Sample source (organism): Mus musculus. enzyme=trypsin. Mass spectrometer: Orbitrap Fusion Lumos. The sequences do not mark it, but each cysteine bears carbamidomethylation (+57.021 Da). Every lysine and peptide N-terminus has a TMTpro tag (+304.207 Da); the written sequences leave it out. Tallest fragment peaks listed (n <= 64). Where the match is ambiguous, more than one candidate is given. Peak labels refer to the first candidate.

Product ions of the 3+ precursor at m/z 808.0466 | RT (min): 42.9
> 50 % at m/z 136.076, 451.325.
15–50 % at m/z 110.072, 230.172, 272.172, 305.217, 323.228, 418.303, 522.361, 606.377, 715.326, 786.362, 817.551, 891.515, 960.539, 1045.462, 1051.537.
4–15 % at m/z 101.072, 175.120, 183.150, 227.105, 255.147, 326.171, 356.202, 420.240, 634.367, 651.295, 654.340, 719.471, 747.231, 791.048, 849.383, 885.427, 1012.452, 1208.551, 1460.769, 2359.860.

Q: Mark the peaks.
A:
| m/z | ion |
|---|---|
| 175.120 | y1 |
| 272.172 | y2 |
| 715.326 | y6 |
| 786.362 | y7 |
| 885.427 | y8 |
| 1045.462 | y9 |
| 418.303 | b1 |
| 606.377 | b3 |
| 719.471 | b4 |
| 891.515 | b6 |
| 1051.537 | b7 |
| 255.147 | y2-NH3 |
| 227.105 | internal PE |
| 136.076 | Imm-Y |
| 305.217 | cleaved tag |

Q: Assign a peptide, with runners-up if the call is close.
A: ISTLGDCYYCVAGCPEPR
Match confidence: near certain